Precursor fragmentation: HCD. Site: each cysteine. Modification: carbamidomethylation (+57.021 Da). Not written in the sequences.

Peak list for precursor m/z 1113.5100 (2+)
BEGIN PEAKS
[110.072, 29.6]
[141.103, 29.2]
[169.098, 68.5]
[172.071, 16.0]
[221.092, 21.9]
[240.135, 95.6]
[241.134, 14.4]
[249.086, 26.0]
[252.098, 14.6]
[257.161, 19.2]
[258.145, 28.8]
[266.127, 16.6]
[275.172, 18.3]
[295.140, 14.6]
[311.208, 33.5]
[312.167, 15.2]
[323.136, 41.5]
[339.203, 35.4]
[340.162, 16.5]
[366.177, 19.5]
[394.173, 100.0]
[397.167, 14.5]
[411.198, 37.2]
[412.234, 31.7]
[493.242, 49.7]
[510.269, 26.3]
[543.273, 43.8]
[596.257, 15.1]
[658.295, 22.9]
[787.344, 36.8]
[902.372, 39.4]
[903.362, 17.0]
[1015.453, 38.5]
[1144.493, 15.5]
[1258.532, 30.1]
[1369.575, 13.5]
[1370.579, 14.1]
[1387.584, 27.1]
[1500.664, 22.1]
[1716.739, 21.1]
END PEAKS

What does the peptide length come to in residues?
Number of residues: 19.

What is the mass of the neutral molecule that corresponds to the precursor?
(m/z − 1.00728) × 2 = 2225.005 Da.

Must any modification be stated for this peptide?
No, there is none to report.

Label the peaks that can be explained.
{"immonium H": 110.072, "internal-PAA": 240.135, "y2-H2O": 257.161, "y2-NH3": 258.145, "y2": 275.172, "internal-PAAV": 339.203, "internal-MHQ": 397.167, "y3": 412.234, "y4": 543.273, "b6-NH3": 596.257, "y5": 658.295, "y6": 787.344, "y7": 902.372, "y8": 1015.453, "y9": 1144.493, "y10": 1258.532, "y11-H2O": 1369.575, "y11-H2O isotope": 1370.579, "y11": 1387.584, "y12": 1500.664}

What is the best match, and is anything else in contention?
NPAAVCLLENELDEDMHQK
Probability correct: 0.98